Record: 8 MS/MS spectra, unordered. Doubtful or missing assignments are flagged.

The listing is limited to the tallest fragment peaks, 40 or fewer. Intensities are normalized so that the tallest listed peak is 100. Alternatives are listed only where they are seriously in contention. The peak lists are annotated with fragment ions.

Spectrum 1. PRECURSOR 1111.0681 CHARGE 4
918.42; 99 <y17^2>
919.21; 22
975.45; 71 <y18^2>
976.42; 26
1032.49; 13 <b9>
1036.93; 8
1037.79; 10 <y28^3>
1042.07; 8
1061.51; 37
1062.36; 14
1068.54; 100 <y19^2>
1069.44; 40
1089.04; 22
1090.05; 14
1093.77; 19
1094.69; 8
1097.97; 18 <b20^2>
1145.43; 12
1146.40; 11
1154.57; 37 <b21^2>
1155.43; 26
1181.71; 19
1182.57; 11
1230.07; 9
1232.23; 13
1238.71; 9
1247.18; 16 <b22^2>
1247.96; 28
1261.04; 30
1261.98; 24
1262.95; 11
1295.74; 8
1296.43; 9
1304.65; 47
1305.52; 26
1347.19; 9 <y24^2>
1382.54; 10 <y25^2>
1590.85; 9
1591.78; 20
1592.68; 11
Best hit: RPASNMDPYVVTSM(+15.99)IAETTILWNPPTETENVVKPINKPTA (favoured, 65%); else RPASNM(+15.99)DPYVVTSMIAETTILWNPPTETENVVKPINKPTA (outside chance, 20%)

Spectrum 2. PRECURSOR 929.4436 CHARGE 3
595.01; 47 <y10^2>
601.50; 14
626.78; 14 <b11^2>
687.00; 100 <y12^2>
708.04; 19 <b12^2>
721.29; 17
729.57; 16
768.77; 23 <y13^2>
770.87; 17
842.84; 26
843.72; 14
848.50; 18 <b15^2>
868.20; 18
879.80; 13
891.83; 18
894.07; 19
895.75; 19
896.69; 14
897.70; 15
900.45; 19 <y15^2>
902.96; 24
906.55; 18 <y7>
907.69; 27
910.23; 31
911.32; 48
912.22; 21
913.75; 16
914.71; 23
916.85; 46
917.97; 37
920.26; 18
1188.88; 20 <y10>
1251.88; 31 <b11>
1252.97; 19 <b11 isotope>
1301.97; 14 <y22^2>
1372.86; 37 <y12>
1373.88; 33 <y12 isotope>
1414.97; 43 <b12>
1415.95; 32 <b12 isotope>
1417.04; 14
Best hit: IAFSSDRPLTYYPSPGQQAM(+15.99)SYYK (probable, 90%)

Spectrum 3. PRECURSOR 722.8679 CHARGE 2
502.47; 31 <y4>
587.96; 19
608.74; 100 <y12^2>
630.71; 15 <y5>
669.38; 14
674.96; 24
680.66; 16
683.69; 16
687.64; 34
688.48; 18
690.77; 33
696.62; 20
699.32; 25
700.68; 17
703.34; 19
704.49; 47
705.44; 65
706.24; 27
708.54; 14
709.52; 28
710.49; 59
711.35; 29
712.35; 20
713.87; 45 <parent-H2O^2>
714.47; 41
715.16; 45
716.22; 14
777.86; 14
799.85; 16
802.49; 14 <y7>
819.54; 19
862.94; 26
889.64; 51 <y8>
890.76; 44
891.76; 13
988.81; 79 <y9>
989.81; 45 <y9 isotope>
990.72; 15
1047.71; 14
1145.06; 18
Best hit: NDAGVVSTAKPEEK (secure, 99%)

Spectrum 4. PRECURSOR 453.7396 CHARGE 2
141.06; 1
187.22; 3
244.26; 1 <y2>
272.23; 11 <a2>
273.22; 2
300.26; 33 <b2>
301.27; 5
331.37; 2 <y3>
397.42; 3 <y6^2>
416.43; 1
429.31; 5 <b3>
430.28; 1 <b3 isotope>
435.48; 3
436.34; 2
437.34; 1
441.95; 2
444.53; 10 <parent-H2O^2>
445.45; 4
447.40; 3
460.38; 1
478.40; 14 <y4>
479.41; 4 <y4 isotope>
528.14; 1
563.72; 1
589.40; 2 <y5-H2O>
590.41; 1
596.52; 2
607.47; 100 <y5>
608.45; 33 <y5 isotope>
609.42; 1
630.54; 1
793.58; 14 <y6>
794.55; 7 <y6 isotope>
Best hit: LWEFSPK (secure, 99%)

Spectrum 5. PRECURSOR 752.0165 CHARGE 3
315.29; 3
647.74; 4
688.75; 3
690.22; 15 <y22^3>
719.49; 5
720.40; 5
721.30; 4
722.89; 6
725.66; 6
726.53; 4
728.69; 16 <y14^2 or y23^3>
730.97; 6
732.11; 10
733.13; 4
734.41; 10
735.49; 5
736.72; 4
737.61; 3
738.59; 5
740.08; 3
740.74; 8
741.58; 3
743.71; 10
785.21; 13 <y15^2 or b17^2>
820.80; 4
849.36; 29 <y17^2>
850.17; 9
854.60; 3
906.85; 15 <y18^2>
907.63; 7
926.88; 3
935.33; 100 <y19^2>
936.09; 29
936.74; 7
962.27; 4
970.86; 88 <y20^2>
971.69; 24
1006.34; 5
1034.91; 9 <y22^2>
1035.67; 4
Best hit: ADGAAGDGAIQVQEQSAGSGEHAK (probable, 90%)

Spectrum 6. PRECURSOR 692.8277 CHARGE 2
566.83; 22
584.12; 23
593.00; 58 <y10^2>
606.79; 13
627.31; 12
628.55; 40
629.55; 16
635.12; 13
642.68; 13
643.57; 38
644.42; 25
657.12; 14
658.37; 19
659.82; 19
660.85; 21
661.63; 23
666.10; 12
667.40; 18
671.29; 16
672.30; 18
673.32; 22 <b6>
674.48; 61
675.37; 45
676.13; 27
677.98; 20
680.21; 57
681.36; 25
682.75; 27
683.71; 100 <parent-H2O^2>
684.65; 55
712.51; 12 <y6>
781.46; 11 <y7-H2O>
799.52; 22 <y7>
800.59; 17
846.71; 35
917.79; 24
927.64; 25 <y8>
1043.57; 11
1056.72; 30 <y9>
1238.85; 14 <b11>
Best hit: SLQEQSM(+15.99)TM(+15.99)GLK (secure, 99%)

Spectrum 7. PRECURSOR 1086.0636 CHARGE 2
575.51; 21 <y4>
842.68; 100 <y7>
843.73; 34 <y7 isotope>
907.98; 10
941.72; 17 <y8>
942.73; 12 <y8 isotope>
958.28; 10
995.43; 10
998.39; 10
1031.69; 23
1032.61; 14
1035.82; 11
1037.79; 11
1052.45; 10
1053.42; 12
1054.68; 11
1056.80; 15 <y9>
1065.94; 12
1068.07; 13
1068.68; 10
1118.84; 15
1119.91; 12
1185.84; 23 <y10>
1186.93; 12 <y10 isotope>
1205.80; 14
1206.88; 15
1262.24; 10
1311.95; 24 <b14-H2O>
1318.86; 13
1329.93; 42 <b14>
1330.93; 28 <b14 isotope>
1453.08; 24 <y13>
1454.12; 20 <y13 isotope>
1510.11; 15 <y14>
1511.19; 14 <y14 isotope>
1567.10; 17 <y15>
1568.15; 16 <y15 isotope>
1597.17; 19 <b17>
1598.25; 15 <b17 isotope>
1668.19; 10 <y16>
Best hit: VSAVFTGGPGLEDVPGIWVDR (secure, 99%)

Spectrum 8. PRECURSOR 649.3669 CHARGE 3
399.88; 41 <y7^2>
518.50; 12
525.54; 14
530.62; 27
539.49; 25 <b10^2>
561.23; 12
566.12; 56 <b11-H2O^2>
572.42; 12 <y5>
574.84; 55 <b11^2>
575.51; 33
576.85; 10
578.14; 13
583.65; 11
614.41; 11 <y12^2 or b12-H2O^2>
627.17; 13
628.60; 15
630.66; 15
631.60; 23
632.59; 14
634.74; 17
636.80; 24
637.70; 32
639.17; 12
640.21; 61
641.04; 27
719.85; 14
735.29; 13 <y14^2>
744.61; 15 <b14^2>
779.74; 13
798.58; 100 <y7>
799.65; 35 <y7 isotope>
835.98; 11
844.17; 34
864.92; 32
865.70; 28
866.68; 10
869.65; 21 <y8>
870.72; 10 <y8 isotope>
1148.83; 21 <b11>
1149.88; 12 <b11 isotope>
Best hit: LLNHQLSGTLAPELGNLR (probable, 90%)

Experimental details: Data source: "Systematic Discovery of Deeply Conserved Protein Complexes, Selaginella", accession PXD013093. Sample source (organism): Selaginella moellendorffii. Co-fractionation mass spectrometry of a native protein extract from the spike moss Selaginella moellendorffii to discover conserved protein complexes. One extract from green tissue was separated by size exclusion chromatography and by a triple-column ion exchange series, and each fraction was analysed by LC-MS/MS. The proteins had been digested by trypsin. Spectra from Orbitrap Fusion Lumos. Expect fragment mass errors of up to 0.5 m/z.